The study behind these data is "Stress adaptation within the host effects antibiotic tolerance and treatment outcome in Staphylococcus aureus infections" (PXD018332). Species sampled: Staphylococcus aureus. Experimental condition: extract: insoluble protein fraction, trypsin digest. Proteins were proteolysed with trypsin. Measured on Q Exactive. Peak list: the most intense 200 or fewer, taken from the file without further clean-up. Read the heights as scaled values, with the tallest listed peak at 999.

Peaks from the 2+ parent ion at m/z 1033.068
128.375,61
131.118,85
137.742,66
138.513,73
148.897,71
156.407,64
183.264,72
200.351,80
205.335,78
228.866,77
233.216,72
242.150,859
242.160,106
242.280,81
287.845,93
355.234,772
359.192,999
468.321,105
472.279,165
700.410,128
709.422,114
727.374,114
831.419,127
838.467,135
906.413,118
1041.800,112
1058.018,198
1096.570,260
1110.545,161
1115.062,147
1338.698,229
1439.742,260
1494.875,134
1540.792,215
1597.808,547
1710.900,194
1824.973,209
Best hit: IQLLGTTELSFYNLLPDK, 99%
Mods: none
Formula: C96H153N21O29
Calculated mass: 2064.1143 Da
Explained intensity: 66%
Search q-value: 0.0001
Protein match: HPr kinase/phosphorylase (hprK, P60700)
Protein positions: 50-67
Measured neutral mass: 2064.121 Da
Order not fixed by the main ion series: I1-Q2, E8-L9, S10-L14, P16-K18
Fragment ions: 359.192 (y3); 242.150 (b2); 355.234 (b3); 1597.808 (y14); 1439.742 (y12); 1096.570 (y9); 1338.698 (y11); 1540.792 (y13); 1710.900 (y15); 472.279 (y4); 838.467 (b8-18); 709.422 (b7-18); 468.321 (b4)